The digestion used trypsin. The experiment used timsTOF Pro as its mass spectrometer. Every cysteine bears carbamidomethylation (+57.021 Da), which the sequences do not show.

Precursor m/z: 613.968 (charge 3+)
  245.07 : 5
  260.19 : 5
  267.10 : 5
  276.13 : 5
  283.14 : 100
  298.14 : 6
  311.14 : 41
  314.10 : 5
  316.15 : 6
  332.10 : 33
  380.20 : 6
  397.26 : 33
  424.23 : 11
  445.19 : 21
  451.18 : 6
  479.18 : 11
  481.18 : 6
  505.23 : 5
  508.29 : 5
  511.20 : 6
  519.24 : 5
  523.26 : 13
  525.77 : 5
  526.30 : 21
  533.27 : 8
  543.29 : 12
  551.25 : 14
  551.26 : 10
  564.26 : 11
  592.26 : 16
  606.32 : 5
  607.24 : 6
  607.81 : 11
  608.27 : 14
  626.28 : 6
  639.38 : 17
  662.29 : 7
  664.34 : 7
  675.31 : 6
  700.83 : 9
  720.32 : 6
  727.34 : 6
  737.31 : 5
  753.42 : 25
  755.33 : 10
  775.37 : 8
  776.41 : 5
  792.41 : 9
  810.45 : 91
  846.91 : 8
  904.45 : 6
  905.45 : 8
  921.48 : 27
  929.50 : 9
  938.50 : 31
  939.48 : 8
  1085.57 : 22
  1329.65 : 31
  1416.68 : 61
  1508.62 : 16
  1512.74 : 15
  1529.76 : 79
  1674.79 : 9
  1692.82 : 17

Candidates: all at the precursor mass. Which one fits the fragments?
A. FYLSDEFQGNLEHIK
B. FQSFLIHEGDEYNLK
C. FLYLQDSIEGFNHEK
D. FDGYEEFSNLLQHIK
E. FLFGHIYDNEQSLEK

It's A: FYLSDEFQGNLEHIK. The b and y ions that match come to 19 for A, 4 for B, 4 for C, 4 for D and 2 for E.

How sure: 99%
Peak assignments:
260.19	y2
276.13	internal FQ
283.14	a2
311.14	b2
316.15	internal LSD
397.26	y3
424.23	b3
445.19	internal LSDE
479.18	internal SDEF
508.29	y4-H2O
526.30	y4
543.29	y9++
607.81	y10++
608.27	b5-H2O
626.28	b5
639.38	y5
737.31	b6-H2O
753.42	y6
755.33	b6
810.45	y7
846.91	y14++
921.48	y8-NH3
938.50	y8
1085.57	y9
1329.65	y11
1416.68	y12
1512.74	y13-NH3
1529.76	y13
1674.79	y14-H2O
1692.82	y14